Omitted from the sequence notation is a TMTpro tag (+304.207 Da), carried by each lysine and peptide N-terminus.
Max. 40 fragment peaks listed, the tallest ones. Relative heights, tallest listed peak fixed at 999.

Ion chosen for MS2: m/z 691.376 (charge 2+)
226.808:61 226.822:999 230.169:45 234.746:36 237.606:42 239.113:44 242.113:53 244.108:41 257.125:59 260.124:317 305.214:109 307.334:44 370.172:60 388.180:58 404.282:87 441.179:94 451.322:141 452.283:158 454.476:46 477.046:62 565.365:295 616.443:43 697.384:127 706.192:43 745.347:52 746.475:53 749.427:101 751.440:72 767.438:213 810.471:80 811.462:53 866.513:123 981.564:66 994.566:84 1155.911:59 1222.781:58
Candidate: FIW[Oxidation]VQQPGS
Posterior probability: 75%
Other possibilities: nothing close
Assignments: y3-H2O (242.113) | y3 (260.124) | whole tag (305.214) | y4-H2O (370.172) | y4 (388.180) | b1 (452.283) | b2 (565.365) | b3-H2O (749.427) | b3 (767.438) | b4 (866.513) | b5 (994.566)

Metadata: Digestion: trypsin. The experiment used Orbitrap Fusion Lumos as its mass spectrometer.